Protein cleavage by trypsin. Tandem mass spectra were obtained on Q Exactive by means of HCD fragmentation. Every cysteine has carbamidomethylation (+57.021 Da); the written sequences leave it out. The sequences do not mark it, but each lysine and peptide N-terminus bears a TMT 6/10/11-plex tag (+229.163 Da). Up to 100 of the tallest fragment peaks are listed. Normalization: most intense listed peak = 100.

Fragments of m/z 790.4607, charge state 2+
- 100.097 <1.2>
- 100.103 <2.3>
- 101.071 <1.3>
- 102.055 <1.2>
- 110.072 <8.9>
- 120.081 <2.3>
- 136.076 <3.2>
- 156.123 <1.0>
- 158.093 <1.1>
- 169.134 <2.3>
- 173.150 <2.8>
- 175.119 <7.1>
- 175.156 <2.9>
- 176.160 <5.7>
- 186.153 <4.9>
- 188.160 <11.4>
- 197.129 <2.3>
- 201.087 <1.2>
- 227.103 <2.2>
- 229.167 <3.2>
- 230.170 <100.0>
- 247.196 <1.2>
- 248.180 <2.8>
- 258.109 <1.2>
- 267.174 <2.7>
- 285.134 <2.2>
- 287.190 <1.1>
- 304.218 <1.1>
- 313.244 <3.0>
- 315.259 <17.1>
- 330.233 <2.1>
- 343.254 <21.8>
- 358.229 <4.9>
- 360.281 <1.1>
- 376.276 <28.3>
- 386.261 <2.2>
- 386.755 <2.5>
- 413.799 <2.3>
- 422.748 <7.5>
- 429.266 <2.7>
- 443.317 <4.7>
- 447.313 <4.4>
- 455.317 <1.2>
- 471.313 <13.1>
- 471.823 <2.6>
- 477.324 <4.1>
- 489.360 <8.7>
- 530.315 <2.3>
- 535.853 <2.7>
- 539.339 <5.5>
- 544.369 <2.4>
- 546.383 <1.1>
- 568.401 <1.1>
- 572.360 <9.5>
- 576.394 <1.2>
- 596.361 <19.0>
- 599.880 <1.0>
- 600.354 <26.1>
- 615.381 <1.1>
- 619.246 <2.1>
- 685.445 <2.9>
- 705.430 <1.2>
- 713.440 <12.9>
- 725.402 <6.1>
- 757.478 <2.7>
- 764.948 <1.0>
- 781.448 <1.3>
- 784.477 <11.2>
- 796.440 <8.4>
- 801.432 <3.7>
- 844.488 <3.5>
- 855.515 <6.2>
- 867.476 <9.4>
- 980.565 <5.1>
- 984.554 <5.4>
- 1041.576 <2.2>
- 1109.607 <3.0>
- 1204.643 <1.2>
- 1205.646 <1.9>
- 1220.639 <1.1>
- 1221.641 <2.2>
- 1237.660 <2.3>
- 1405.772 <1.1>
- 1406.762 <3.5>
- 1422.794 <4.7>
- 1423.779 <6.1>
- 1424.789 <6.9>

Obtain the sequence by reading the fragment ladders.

With a charge of 2+, the precursor at m/z 790.4607 amounts to 1578.907 Da as a neutral molecule.

y series | from C-terminus | start H2O + H+ (19.018):
y1 376.276: +357.258 = K(+229.16)
y2 539.339: +163.063 = Y
y3 596.361: +57.022 = G
y4 725.402: +129.041 = E
y5 796.440: +71.038 = A
y6 867.476: +71.036 = A
y7 980.565: +113.089 = L/I
y8 1109.607: +129.042 = E
y9 1237.660: +128.053 = Q
From: last y ion; to: whole peptide (MH+); difference: 342.25 = L/I with the terminal +229.16

b series, N-terminal residue first, counted from a proton (1.007):
b1 343.254: +342.247 = L/I with the terminal +229.16
b2 471.313: +128.059 = Q
b3 600.354: +129.041 = E
b4 713.440: +113.086 = L/I
b5 784.477: +71.037 = A
b6 855.515: +71.038 = A
b7 984.554: +129.039 = E
b8 1041.576: +57.022 = G
b9 1204.643: +163.067 = Y
Gap between the last b ion and the whole peptide (MH+, less water): 357.26 = K(+229.16)

Spectrum assigned to LQELAAEGYK (calc. 1578.902 Da). Note that the steps do not separate L from I.

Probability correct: 0.99
Peak annotations: 230.170 -> cleaved tag, 376.276 -> y(1)+, 600.354 -> b(3)+, 343.254 -> b(1)+, 596.361 -> y(3)+, 315.259 -> a(1)+, 471.313 -> b(2)+, 713.440 -> b(4)+, 784.477 -> b(5)+, 572.360 -> a(3)+, 867.476 -> y(6)+, 796.440 -> y(5)+, 855.515 -> b(6)+, 725.402 -> y(4)+, 539.339 -> y(2)+, 984.554 -> b(7)+, 980.565 -> y(7)+, 443.317 -> a(2)+, 136.076 -> Imm-Y, 1109.607 -> y(8)+, 685.445 -> a(4)+, 1237.660 -> y(9)+, 1041.576 -> b(8)+, 101.071 -> Imm-Q, 781.448 -> parent-H2O++, 102.055 -> Imm-E, 1204.643 -> b(9)+, 201.087 -> internal-AE, 258.109 -> internal-QE, 1220.639 -> y(9)-NH3+